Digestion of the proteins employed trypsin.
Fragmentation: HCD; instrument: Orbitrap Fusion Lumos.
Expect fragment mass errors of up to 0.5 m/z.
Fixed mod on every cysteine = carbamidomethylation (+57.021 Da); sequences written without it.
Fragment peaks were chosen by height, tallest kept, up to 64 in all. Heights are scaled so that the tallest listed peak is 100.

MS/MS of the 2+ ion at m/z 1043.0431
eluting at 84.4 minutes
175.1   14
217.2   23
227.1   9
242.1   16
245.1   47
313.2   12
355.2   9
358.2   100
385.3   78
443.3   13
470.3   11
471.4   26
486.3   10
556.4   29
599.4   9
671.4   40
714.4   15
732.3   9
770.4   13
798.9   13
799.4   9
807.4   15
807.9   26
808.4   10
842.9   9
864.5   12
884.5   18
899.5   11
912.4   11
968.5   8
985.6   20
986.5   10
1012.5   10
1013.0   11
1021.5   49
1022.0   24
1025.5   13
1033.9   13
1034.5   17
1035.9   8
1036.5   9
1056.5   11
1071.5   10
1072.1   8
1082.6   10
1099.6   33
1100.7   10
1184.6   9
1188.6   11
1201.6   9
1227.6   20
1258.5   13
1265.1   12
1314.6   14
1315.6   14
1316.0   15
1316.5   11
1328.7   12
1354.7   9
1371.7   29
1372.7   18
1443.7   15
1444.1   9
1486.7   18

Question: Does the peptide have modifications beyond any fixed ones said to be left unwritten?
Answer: Yes. Present: carbamylation on K15.

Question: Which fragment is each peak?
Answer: 175.1 [y1+] | 385.3 [y3+] | 556.4 [y4+] | 671.4 [y5+] | 770.4 [y6+] | 884.5 [y7+] | 985.6 [y8+] | 1099.6 [y9+] | 1227.6 [y10+] | 1314.6 [y11+] | 1371.7 [y12+] | 1486.7 [y13+] | 807.9 [y14++] | 864.5 [y15++] | 245.1 [b2+] | 358.2 [b3+] | 471.4 [b4+] | 599.4 [b5+] | 714.4 [b6+] | 1201.6 [b11+] | 899.5 [b16++] | 1354.7 [y12-NH3+] | 227.1 [b2-H2O+] | 1184.6 [b11-NH3+] | 217.2 [a2+] | 443.3 [a4+] | 1082.6 [b10-H2O+ or y9-NH3+] | 1033.9 [precursor-H2O++] | 1100.7 [y9+ M+1] | 1372.7 [y12+ M+1]

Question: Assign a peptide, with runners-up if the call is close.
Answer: MILIQDGSQNTNVDK[Carbamyl]PLR 90%

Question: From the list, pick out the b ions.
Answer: b2, b3, b4, b5, b6, b11 and b16.

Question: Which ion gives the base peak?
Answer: The peak at m/z 358.2 belongs to b3+, i.e. the first 3 residues (MIL), charge 1+.

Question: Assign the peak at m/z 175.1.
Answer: m/z: 175.1 | Ion: y1+ | Description: the last residue (R), charge 1+